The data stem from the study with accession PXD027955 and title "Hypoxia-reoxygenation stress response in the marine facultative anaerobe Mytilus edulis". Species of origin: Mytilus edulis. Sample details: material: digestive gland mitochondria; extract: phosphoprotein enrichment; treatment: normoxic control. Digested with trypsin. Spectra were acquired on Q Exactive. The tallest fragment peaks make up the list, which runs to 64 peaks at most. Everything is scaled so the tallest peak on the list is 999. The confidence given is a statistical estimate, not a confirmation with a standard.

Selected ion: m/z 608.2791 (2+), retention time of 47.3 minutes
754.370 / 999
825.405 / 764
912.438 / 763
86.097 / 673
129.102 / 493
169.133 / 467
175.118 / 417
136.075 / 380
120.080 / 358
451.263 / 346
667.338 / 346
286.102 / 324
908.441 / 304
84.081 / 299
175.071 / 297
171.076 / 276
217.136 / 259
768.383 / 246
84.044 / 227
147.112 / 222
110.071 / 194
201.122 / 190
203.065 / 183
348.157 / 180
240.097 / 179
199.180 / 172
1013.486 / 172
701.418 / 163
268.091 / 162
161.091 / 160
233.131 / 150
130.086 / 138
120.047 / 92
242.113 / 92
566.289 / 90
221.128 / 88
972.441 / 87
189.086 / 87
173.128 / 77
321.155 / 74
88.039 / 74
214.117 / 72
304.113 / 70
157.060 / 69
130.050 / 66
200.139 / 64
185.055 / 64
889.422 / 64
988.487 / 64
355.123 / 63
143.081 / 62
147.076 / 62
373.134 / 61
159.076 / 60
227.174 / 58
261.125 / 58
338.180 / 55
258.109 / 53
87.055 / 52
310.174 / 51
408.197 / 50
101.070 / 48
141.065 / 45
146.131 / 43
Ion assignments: {"175.12": "y1 +R", "338.18": "y2 +Y", "451.26": "y3 +I", "566.29": "y4 +D", "667.34": "y5 +T", "754.37": "y6 +S", "825.41": "y7 +A", "912.44": "y8 +S", "1013.49": "y9 +T", "203.07": "b2 +DS", "304.11": "b3 +T", "321.16": "y2-NH3", "185.06": "b2-H2O", "286.10": "b3-H2O", "373.13": "b4-H2O", "88.04": "a1", "175.07": "a2", "141.07": "int(SA-H2O)", "159.08": "int(SA)", "161.09": "int(ST-CO)", "171.08": "int(ST-H2O)", "189.09": "int(ST)", "86.10": "L/I immonium", "136.08": "Y immonium"}
ID: DSTSASTDIYR
Confidence: almost certain
Other possibilities: none close
Modifications: none; Error: +1.8 ppm; Explained intensity: 54%; Backbone bonds with an ion: 9 of 10; Protein match: Beta-glucuronidase (MEDL_20161, A0A8S3RL32); Protein positions: 307-317; Residues whose order the peaks leave open: D1-S2